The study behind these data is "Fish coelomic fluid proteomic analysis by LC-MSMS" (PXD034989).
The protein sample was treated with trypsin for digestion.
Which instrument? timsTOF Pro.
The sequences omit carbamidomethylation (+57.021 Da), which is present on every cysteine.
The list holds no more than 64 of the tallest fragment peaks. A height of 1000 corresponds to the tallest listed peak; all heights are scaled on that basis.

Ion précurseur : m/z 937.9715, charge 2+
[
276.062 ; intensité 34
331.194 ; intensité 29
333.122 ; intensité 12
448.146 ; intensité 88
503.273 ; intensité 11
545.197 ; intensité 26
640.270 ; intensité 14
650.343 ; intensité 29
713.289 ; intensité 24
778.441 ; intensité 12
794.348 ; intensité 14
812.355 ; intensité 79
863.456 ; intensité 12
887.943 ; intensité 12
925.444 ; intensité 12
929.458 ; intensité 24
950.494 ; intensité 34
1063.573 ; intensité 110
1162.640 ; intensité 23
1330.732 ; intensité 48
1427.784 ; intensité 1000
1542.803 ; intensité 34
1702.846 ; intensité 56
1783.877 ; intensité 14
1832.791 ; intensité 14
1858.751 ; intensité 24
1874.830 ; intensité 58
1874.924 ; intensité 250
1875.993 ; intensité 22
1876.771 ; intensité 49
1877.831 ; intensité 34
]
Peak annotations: {"1427.784": "y14", "1874.924": "p", "1063.573": "y10", "448.146": "b4", "812.355": "b8", "1702.846": "y16", "1330.732": "y13", "950.494": "y9", "276.062": "int(CD)", "1542.803": "y15", "650.343": "y6", "331.194": "y3", "545.197": "b5", "713.289": "b7", "929.458": "p-NH3^2+", "1162.640": "y11", "794.348": "b8-H2O", "333.122": "b3", "925.444": "b9", "863.456": "y8", "503.273": "y5"}
Assignment: TACDPPAVLSNVFATPSK 0.99
Modified residues: only the fixed ones
Formula: C82H131N21O27S
Calculated mass: 1873.9244 Da
Share of listed intensity explained: 88%
Backbone bonds with an ion: 11 of 17
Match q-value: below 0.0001
Protein match: Complement component C7 (c7b, A0A6P6M1N7)
Residues the ladder does not order: T1-A2, P6-A7, N11-V12, A14-T15, P16-K18